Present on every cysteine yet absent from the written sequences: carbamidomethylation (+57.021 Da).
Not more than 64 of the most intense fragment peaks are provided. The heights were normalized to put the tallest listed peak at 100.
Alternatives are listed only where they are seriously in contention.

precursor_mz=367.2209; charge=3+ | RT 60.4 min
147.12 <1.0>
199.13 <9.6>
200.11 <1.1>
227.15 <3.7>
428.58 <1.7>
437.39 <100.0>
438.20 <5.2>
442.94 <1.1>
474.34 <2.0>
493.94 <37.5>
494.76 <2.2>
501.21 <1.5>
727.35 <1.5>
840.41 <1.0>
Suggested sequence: LINRDDLIK
ID confidence: moderate, 70%
Not ruled out: IINRDDLIK (very weak, 30%)
The sequence fits with Ile and with Leu.
Precursor neutral mass: 1098.641 Da
Fragment matches under the best match: 437.39 y7^2, 493.94 y8^2, 199.13 a2, 227.15 b2, 727.35 b6, 147.12 y1, 840.41 b7

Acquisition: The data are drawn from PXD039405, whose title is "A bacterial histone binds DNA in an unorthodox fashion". Experimental condition: organism: Bdellovibrio bacteriovorus; material: cells; extract: sucrose gradient top fraction (soluble cytosolic proteins); method: LTQ Orbitrap Velos, CID, 120 min stepped gradient. Enzyme used for proteolysis: trypsin. Precursor fragmentation: CID. Fragment tolerance: 0.5 m/z.